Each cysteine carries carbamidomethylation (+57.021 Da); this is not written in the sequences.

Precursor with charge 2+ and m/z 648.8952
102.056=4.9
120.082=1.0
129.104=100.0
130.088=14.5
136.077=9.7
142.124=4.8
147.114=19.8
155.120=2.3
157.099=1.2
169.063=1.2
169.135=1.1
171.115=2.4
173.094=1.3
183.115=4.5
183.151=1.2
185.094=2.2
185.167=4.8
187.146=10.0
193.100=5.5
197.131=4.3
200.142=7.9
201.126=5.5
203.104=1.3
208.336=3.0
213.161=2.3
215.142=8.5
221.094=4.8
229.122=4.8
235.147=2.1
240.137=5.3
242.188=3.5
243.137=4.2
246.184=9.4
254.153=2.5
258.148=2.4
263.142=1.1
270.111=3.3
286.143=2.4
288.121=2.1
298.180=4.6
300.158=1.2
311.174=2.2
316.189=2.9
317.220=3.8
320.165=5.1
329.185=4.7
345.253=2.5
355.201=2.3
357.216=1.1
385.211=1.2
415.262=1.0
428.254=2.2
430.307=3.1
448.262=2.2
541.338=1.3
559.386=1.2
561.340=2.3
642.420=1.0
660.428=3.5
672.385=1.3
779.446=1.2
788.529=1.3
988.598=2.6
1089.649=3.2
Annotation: no ion series assigned
Putative IDs: unknown
Measured neutral mass: 1295.776 Da

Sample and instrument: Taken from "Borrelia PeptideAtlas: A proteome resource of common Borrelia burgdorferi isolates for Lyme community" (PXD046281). The sample under study is from Borreliella burgdorferi. Recorded for this sample: strain: B31; time: stationary phase; method: Q Exactive.